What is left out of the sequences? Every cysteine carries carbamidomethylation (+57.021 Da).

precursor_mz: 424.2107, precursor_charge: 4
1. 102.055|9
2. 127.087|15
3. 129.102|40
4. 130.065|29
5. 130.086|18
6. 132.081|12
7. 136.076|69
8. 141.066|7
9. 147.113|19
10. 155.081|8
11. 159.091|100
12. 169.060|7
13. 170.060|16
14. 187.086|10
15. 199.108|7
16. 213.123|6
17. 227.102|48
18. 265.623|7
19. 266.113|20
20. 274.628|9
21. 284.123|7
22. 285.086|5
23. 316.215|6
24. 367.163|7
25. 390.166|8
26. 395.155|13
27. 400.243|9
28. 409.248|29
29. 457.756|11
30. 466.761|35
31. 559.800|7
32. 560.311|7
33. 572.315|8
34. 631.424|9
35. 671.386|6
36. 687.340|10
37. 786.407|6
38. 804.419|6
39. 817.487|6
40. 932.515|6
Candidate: EGPEYWDGETRKVK
Probability correct: 90%
Monoisotopic mass: 1692.8107 Da; Precursor error: +1.7 ppm; Share of listed intensity explained: 77%; Observed mass: 1692.814 Da; Stretches of unproven order: E1-P3, E4-Y5, G8-E9, T10-V13
Identified fragments:
102.06 → a1
127.09 → internal GP-CO
129.10 → y1-H2O
130.09 → y1-NH3
136.08 → Y immonium
147.11 → y1
155.08 → internal GP
159.09 → W immonium
169.06 → b2-H2O
199.11 → internal PE-CO
227.10 → internal PE
266.11 → b3-H2O
284.12 → b3
316.22 → y5 2+
390.17 → internal PEY
395.16 → b4-H2O
400.24 → y7-H2O 2+
409.25 → y7 2+
457.76 → y8-H2O 2+
466.76 → y8 2+
559.80 → y9 2+
631.42 → y5
817.49 → y7
932.52 → y8

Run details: This sample is of Homo sapiens origin. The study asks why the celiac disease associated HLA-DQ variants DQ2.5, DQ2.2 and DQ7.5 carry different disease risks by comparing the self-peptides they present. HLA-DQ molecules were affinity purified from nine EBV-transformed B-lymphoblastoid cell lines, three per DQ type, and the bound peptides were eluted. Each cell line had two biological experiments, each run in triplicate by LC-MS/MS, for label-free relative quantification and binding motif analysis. HLA-DQ was affinity purified with anti-DQ antibody SPV-L3, and peptides were acid eluted and desalted on C18 tips. Analysis used nano-LC on a PepMap C18 15 cm column with a 45 min gradient, Q Exactive data-dependent MS/MS, and MaxQuant label-free quantification. Sample conditions: strain: EBV-transformed B-lymphoblastoid cell line; material: cells; medium: RPMI with 10% fetal calf serum; extract: HLA-DQ bound peptides, anti-DQ affinity purification and acid elution; method: nano-LC C18, Q Exactive data-dependent acquisition, positive mode. The experiment used HCD for fragmentation.